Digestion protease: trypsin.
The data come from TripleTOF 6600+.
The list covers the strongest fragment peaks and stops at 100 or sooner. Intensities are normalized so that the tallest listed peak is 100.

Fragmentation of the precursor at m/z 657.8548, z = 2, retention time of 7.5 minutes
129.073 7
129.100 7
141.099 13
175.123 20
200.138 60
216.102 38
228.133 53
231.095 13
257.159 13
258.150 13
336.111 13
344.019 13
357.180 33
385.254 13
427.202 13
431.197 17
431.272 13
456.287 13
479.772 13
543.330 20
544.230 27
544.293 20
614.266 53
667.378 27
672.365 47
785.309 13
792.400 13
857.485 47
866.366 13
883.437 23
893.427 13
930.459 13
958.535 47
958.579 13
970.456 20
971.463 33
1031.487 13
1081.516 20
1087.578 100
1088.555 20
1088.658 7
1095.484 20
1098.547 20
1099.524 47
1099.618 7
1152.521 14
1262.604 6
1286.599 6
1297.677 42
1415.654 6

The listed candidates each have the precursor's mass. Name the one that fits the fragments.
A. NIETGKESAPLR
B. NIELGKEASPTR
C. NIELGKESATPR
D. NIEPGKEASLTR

A. A count of matched b and y ions gives 12 for A, 6 for B, 6 for C and 6 for D.

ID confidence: 99%
Assigned peaks: y10 = 1087.578; a2 = 200.138; b2 = 228.133; y9 = 958.535; y6 = 672.365; y8 = 857.485; b3 = 357.180; y5 = 543.330; y10++ = 544.293; y3 = 385.254; y4 = 456.287; y9++ = 479.772; b9 = 930.459